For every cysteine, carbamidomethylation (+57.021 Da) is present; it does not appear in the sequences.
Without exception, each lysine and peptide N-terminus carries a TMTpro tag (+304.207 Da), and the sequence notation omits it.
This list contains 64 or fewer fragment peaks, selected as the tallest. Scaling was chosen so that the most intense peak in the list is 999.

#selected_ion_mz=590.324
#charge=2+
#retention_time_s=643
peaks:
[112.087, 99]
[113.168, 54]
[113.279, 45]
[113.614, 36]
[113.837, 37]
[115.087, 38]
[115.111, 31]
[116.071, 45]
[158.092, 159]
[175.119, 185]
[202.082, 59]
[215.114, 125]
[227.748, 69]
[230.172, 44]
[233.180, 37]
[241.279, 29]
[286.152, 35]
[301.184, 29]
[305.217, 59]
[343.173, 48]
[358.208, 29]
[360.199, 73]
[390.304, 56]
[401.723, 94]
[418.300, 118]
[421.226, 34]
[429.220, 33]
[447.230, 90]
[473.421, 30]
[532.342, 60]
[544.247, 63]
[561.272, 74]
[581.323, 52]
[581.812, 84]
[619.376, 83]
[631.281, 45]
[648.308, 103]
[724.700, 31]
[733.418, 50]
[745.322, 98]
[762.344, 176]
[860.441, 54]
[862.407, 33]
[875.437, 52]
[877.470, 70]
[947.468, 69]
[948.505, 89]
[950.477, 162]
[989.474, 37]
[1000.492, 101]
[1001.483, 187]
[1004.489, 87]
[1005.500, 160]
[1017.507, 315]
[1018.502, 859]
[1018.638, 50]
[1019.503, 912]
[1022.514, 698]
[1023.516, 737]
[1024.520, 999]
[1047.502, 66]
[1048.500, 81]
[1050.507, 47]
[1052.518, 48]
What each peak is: 175.119 y1 +R, 360.199 y4 +GAG, 447.230 y5 +S, 561.272 y6 +N, 648.308 y7 +S, 762.344 y8 +N, 418.300 b1 +L, 532.342 b2 +N, 619.376 b3 +S, 733.418 b4 +N, 877.470 b6 +SG, 948.505 b7 +A, 158.092 y1-NH3, 215.114 y2-NH3, 286.152 y3-NH3, 343.173 y4-NH3, 429.220 y5-H2O, 544.247 y6-NH3, 631.281 y7-NH3, 745.322 y8-NH3, 860.441 b6-NH3, 390.304 a1, 581.323 prec-H2O^2+, 581.812 prec-NH3^2+, 112.087 imm(R-NH3), 305.217 intact tag
Peptide: LNSNSGAGR
Match confidence: confident
Elemental formula: C41[13C]7H83N15[15N]2O17; Matched intensity: 25%; Bond coverage: 8 of 8; Protein match: E3 ubiquitin-protein ligase UBR5 (UBR5, O95071); Location: 92-100; Taxon: Homo sapiens; Measured neutral mass: 1178.633 Da; Residues the ladder does not order: none

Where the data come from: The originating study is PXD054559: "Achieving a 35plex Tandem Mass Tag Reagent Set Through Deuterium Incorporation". The sample originates from Homo sapiens. Recorded for this sample: material: cells. The enzyme used for digestion was trypsin. Fragment ions were generated by HCD.